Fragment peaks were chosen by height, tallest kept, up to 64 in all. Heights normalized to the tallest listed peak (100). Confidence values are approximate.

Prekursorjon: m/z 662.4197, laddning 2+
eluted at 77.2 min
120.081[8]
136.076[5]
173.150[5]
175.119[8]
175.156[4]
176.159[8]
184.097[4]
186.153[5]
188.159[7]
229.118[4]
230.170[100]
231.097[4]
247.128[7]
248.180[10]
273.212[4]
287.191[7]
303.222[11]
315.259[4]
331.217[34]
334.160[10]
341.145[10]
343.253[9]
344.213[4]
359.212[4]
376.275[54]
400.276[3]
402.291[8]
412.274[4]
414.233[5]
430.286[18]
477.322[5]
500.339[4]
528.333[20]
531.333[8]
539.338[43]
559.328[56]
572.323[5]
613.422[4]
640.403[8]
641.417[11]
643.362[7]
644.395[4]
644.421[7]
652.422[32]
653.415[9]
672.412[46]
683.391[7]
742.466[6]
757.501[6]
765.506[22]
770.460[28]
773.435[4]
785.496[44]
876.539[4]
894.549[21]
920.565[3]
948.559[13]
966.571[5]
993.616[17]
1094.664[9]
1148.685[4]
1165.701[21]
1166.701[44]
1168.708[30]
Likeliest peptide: [+229.1629]-TVELLYK[+229.1629]
Conf.: secure, 99%
Close rivals: none close
Mods: a TMT 6/10/11-plex tag on the N-terminus and a TMT 6/10/11-plex tag on K7 | Elemental formula: C57[13C]8H108N10[15N]2O16 | Calculated monoisotopic mass: 1322.8215 Da | Error: +2.5 ppm | Intensity explained: 62% | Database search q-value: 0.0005 | Protein: Phosphate carrier protein, mitochondrial (Mpcp2, Q9XZE4) | Taxon: Drosophila melanogaster
What each peak is:
120.081[8] = ?
136.076[5] = imm Y
173.150[5] = ?
175.119[8] = ?
175.156[4] = ?
176.159[8] = ?
184.097[4] = ?
186.153[5] = ?
188.159[7] = ?
229.118[4] = internal VE
230.170[100] = intact tag
231.097[4] = ?
247.128[7] = ?
248.180[10] = ?
273.212[4] = ?
287.191[7] = ?
303.222[11] = a1
315.259[4] = ?
331.217[34] = b1
334.160[10] = ?
341.145[10] = ?
343.253[9] = ?
344.213[4] = ?
359.212[4] = ?
376.275[54] = y1
400.276[3] = ?
402.291[8] = a2
412.274[4] = b2-H2O
414.233[5] = ?
430.286[18] = b2
477.322[5] = ?
500.339[4] = ?
528.333[20] = ?
531.333[8] = a3
539.338[43] = y2
559.328[56] = b3
572.323[5] = ?
613.422[4] = ?
640.403[8] = ?
641.417[11] = ?
643.362[7] = ?
644.395[4] = ?
644.421[7] = a4
652.422[32] = y3
653.415[9] = parent-H2O++
672.412[46] = b4
683.391[7] = ?
742.466[6] = ?
757.501[6] = a5
765.506[22] = y4
770.460[28] = ?
773.435[4] = ?
785.496[44] = b5
876.539[4] = y5-H2O
894.549[21] = y5
920.565[3] = a6
948.559[13] = b6
966.571[5] = ?
993.616[17] = y6
1094.664[9] = ?
1148.685[4] = ?
1165.701[21] = ?
1166.701[44] = ?
1168.708[30] = ?

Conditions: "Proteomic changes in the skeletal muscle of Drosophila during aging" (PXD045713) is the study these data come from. The sample originates from Drosophila melanogaster. The digest was prepared with trypsin. Instrument: Orbitrap Fusion (fragmentation by HCD).